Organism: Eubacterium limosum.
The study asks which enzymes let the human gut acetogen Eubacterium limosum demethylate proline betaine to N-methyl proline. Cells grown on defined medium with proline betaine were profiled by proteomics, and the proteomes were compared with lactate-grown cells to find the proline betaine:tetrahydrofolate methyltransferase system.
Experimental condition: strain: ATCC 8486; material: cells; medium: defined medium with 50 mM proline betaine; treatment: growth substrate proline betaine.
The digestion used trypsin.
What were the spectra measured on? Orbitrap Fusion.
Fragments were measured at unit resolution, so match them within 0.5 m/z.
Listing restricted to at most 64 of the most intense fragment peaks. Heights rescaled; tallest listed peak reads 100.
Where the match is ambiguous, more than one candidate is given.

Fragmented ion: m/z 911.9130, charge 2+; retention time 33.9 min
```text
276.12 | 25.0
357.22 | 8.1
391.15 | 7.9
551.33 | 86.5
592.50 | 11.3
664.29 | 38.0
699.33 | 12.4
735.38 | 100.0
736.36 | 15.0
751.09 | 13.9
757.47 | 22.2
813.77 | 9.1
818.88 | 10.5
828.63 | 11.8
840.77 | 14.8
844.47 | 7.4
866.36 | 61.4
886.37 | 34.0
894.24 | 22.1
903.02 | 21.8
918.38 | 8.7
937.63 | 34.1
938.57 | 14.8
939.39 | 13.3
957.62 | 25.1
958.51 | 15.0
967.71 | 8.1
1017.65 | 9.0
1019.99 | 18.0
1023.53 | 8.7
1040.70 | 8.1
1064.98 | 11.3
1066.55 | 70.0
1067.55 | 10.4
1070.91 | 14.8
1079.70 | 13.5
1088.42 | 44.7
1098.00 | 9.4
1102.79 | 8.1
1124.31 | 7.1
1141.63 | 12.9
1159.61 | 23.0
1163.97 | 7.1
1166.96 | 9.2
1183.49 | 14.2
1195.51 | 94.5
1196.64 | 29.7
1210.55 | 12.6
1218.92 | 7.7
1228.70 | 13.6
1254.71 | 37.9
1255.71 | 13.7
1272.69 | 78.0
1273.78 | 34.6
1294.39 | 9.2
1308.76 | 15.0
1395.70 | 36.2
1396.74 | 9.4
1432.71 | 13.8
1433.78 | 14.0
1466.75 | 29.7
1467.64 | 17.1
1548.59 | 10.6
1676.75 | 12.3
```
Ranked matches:
  AN[+0.9840]GIASLEEAMAIC[+57.0215]DEK | 0.95
Modifications: deamidation on N2 and carbamidomethylation on C14
Molecular formula: C74H123N19O30S2
Calculated mass: 1821.8125 Da
Precursor mass error: -0.6 ppm
Bond coverage: 14 of 16
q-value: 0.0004
Source protein: GGGtGRT protein (B2M23_11425, A0AAC9W3C5)
Residues the ladder does not order: A1-N2, G3-I4
Annotated peaks: y(2) = 276.12, y(3) = 391.15, y(4) = 551.33, y(5) = 664.29, y(6) = 735.38, y(7) = 866.36, y(8) = 937.63, y(9) = 1066.55, y(10) = 1195.51, y(11) = 1308.76, y(12) = 1395.70, y(13) = 1466.75, y(15)++ = 818.88, b(4) = 357.22, b(8) = 757.47, b(9) = 886.37, b(10) = 957.62, b(11) = 1088.42, b(12) = 1159.61, b(13) = 1272.69, b(14) = 1432.71, b(16) = 1676.75, b(12)-H2O = 1141.63, b(13)-H2O = 1254.71, p-H2O++ = 903.02, y(6) M+1 = 736.36, y(8) M+1 = 938.57, b(10) M+1 = 958.51, y(9) M+1 = 1067.55, y(10) M+1 = 1196.64, b(13)-H2O M+1 = 1255.71, b(13) M+1 = 1273.78, y(12) M+1 = 1396.74, b(14) M+1 = 1433.78, y(13) M+1 = 1467.64